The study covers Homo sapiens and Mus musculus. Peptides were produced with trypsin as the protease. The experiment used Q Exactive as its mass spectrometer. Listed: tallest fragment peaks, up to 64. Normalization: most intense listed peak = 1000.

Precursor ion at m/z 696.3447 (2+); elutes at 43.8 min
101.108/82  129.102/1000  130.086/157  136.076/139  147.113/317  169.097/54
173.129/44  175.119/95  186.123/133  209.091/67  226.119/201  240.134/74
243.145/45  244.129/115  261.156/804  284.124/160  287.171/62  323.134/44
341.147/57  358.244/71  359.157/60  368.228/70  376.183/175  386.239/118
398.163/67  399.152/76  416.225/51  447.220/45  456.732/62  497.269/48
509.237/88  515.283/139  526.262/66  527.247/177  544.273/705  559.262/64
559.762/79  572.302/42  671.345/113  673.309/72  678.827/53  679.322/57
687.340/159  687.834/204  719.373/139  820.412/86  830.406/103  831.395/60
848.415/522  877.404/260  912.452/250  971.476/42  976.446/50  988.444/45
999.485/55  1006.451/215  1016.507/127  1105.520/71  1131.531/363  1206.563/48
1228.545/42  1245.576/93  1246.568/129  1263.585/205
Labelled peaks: 147.113: y1 +K | 261.156: y2 +N | 376.183: y3 +D | 447.220: y4 +A | 544.273: y5 +P | 673.309: y6 +E | 877.404: y8 +GF | 1006.451: y9 +E | 1105.520: y10 +V | 1206.563: y11 +T | 1263.585: y12 +G | 186.123: b2 +KG | 287.171: b3 +T | 386.239: b4 +V | 515.283: b5 +E | 572.302: b6 +G | 719.373: b7 +F | 848.415: b8 +E | 1016.507: b10 +PA | 1131.531: b11 +D | 1245.576: b12 +N | 129.102: y1-H2O | 130.086: y1-NH3 | 243.145: y2-H2O | 244.129: y2-NH3 | 359.157: y3-NH3 | 526.262: y5-H2O | 527.247: y5-NH3 | 988.444: y9-H2O | 1246.568: y12-NH3 | 169.097: b2-NH3 | 368.228: b4-H2O | 497.269: b5-H2O | 830.406: b8-H2O | 831.395: b8-NH3 | 999.485: b10-NH3 | 1228.545: b12-NH3 | 101.108: a1 | 358.244: a4 | 687.340: parent-H2O 2+ | 687.834: parent-NH3 2+ | 284.124: int PAD
Candidates, best first:
* KGTVEGFEPADNK (near certain)
Modifications: none
Calculated mass: 1390.6729 Da
Cleavages seen: 12 of 12
From protein: Signal recognition particle 14 kDa protein (SRP14, P37108)
Organism: Homo sapiens
Precursor neutral mass: 1390.675 Da
Stretches of unproven order: none